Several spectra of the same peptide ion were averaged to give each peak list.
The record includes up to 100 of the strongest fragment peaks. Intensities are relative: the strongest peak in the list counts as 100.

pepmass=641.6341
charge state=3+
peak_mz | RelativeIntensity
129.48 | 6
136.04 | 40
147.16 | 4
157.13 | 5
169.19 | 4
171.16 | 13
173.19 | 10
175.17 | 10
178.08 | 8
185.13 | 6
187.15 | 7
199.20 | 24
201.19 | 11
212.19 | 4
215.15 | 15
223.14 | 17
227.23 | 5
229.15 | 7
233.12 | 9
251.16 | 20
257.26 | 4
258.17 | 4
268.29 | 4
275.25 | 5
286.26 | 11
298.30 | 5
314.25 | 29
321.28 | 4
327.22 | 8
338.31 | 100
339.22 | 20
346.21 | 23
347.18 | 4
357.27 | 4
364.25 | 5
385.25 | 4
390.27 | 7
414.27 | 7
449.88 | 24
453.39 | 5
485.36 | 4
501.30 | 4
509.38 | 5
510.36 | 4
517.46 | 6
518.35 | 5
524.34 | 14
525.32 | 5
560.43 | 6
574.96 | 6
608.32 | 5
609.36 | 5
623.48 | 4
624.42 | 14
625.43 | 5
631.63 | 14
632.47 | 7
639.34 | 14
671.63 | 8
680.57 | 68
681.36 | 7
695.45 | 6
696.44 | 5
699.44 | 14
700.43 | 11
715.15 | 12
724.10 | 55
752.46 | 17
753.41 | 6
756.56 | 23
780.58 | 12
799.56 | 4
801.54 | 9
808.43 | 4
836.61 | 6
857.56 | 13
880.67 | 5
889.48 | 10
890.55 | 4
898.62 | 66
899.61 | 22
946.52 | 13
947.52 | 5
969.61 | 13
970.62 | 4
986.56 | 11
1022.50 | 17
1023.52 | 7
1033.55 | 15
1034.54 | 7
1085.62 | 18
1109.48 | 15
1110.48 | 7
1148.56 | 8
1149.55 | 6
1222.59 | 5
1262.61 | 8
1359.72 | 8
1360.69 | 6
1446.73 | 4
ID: YSIISPNDSGHLDADYR 99%
Molecular formula: C83H123N23O30
Bond coverage: 16 of 16
Assignments: 175.17: y1, 338.31: y2, 453.39: y3, 227.23: y3^2, 524.34: y4, 639.34: y5, 752.46: y6, 889.48: y7, 946.52: y8, 1033.55: y9, 517.46: y9^2, 1148.56: y10, 574.96: y10^2, 1262.61: y11, 1359.72: y12, 680.57: y12^2, 1446.73: y13, 724.10: y13^2, 780.58: y14^2, 880.67: y16^2, 251.16: b2, 364.25: b3, 321.28: y2-NH3, 233.12: b2-H2O, 346.21: b3-H2O, 223.14: a2, 136.04: Imm-Y, 525.32: y4 iso1, 753.41: y6 iso1, 947.52: y8 iso1, 1149.55: y10 iso1, 1360.69: y12 iso1

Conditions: Sample organism: Zea mays. Fragmentation | HCD. Expect fragment mass errors of up to 0.5 m/z.